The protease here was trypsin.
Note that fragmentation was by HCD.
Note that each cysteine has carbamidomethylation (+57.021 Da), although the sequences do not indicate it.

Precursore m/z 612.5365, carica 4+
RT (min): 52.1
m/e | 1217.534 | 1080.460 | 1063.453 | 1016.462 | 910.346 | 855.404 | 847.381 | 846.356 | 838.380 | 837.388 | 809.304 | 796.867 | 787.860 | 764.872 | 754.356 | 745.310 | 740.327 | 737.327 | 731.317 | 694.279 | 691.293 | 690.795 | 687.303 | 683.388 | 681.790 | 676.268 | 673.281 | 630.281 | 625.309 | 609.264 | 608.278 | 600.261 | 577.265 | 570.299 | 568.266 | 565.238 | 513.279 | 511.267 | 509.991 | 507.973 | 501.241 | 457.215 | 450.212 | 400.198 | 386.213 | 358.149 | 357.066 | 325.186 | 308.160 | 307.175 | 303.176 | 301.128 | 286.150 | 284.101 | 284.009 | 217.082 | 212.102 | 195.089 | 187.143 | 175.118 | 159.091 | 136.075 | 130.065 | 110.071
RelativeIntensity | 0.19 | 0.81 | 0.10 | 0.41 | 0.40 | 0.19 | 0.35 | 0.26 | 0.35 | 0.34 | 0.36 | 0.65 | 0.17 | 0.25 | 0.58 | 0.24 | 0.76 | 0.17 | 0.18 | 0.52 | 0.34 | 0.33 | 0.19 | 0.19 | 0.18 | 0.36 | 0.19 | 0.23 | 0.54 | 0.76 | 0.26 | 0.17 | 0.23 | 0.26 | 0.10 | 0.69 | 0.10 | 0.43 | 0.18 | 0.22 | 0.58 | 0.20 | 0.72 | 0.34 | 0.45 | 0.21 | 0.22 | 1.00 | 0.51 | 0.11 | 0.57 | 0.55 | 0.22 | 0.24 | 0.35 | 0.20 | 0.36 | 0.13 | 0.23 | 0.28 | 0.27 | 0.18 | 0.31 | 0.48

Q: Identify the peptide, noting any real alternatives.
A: NPIWNETLVYHGITDEDM[Oxidation]QR 95%; else PNIWNETLVYHGITDEDM[Oxidation]QR 5%

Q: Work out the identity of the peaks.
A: 175.12 y1, 303.18 y2, 450.21 y3, 565.24 y4, 694.28 y5, 809.30 y6, 910.35 y7, 1080.46 y9, 609.26 y10^2, 690.80 y11^2, 740.33 y12^2, 796.87 y13^2, 608.28 y15^3, 212.10 b2, 325.19 b3, 511.27 b4, 625.31 b5, 754.36 b6, 855.40 b7, 286.15 y2-17, 386.21 y3-64, 501.24 y4-64, 630.28 y5-64, 676.27 y5-18, 745.31 y6-64, 846.36 y7-64, 1016.46 y9-64, 577.27 y10-64^2, 600.26 y10-18^2, 681.79 y11-18^2, 731.32 y12-18^2, 764.87 y13-64^2, 787.86 y13-18^2, 307.18 b3-18, 308.16 b3-17, 737.33 b6-17, 837.39 b7-18, 838.38 b7-17, 195.09 int. HG, 217.08 int. TD, 301.13 int. WN, 358.15 int. YHG, 400.20 int. VYH, 457.22 int. VYHG, 513.28 int. LVYH, 110.07 imm. H, 136.08 imm. Y, 159.09 imm. W, 691.29 y11^2 isotope

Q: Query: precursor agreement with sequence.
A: The error is -2.2 ppm, given a calculated m/z of 612.5379.

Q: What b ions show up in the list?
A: b2, b3, b4, b5, b6 and b7.